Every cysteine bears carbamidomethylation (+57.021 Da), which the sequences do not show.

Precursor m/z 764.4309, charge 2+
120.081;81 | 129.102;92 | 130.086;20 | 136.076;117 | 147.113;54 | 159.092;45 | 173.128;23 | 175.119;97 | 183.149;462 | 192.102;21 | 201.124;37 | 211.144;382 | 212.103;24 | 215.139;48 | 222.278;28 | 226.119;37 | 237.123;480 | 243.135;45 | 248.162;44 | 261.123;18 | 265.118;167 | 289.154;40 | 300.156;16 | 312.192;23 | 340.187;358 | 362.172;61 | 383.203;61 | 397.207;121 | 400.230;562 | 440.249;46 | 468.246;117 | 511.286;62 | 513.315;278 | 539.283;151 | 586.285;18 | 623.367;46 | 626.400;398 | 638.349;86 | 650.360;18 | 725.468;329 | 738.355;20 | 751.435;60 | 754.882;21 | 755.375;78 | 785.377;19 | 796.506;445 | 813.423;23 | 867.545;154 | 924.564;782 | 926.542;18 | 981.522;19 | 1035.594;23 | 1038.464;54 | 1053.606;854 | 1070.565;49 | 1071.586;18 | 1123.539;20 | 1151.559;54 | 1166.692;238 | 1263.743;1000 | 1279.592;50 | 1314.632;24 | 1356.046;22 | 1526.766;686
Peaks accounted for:
y1 +R 175.12
y3 +PQ 400.23
y4 +L 513.32
y5 +L 626.40
y6 +V 725.47
y7 +A 796.51
y8 +A 867.55
y9 +G 924.56
y10 +E 1053.61
y11 +L 1166.69
y12 +P 1263.74
b2 +TY 265.12
b3 +P 362.17
y3-NH3 383.20
y10-H2O 1035.59
y12-H2O 2+ 623.37
b5-H2O 586.29
b8-H2O 785.38
a2 237.12
int. PL-CO 183.15
int. PL 211.14
int. LE-CO 215.14
int. PQ 226.12
int. LE 243.14
int. YP 261.12
int. LEG 300.16
int. PLE 340.19
int. PLEG 397.21
int. PLEGA 468.25
int. PLEGAA 539.28
imm(Y) 136.08
Potential peptides:
- TYPLEGAAVLLPQR: 0.99
Formula: C70H114N18O20
Calculated mass: 1526.8457 Da
Error: +1.0 ppm
Share of listed intensity explained: 80%
Backbone bonds with an ion: 11 of 13
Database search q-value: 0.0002
Taxon: Sordaria macrospora

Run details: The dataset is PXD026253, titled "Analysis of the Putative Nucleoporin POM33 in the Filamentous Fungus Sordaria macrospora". The sample was sourced from Sordaria macrospora. Experimental condition: material: mycelium; medium: biomalt maize medium (BMM), liquid; time: 3 days growth; extract: anti-TagRFP-T pulldown, in-gel tryptic digest. The sample was digested using trypsin. Instrument = Q Exactive HF. Fragment m/z values are singly charged equivalents where a charge could be assigned, and as recorded otherwise.